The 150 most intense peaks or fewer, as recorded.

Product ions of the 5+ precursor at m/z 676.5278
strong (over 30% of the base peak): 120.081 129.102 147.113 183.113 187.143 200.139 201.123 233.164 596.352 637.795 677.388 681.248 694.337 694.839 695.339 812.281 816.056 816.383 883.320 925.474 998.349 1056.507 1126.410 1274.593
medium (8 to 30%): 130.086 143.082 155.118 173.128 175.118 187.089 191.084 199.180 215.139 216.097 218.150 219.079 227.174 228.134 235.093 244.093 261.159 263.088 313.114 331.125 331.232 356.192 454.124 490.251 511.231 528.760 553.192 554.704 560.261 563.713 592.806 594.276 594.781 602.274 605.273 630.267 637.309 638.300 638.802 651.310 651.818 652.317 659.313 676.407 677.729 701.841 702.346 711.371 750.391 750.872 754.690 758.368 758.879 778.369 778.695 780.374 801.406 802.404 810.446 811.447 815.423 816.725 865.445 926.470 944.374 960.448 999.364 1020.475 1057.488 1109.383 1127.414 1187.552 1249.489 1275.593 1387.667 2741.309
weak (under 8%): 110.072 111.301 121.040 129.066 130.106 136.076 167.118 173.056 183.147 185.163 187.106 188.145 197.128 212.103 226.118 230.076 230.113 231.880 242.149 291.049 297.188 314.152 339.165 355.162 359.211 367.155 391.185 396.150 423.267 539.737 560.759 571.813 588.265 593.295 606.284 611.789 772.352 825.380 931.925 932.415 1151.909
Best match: KMMVDKDGDVTVTNDGATILSMMDVDHQIAK
Confidence in the match: high, 99%
Alternative assignments: -
Chemical formula: C140H236N38O50S4
Monoisotopic mass: 3377.5975 Da
Bonds covered: 18 of 30
Protein match: T-complex protein 1 subunit epsilon (CCT5, P48643)
Location: 59-89
Residues the ladder does not order: K1-M3, K6-V10, T11-D15, G16-A17, H27-Q28
Peak identities: y1 (147.113); y2 (218.150); y3 (331.232); y5 (596.352); y6 (711.371); y6(2+) (356.192); y7 (810.446); y8 (925.474); y9 (1056.507); y9(2+) (528.760); y10 (1187.552); y10(2+) (594.276); y11 (1274.593); y11(2+) (637.795); y12 (1387.667); y12(2+) (694.337); y13(2+) (750.872); y14(2+) (801.406); y16(2+) (865.445); b3 (391.185); b4 (490.251); b5 (605.273); b10(2+) (560.261); b15(2+) (825.380); y1-H2O (129.102); y1-NH3 (130.086); y2-H2O (200.139); y2-NH3 (201.123); b3-H2O(2+) (187.089); b11-NH3(2+) (602.274); b12-H2O(2+) (651.310); b13-H2O(2+) (701.841); int(GAT-H2O) (212.103); int(GAT) (230.113); int(DGA) (244.093); int(TND-H2O) (313.114); int(TND) (331.125); imm(H) (110.072); y1-H2O iso1 (130.106); b10(2+) iso1 (560.759); y10(2+) iso1 (594.781); y11(2+) iso1 (638.300); y11(2+) iso2 (638.802); y12(2+) iso1 (694.839); y12(2+) iso2 (695.339); b13-H2O(2+) iso1 (702.346); y7 iso1 (811.447); y8 iso1 (926.470); y11 iso1 (1275.593)

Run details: The material is from Homo sapiens. Frag. method: HCD.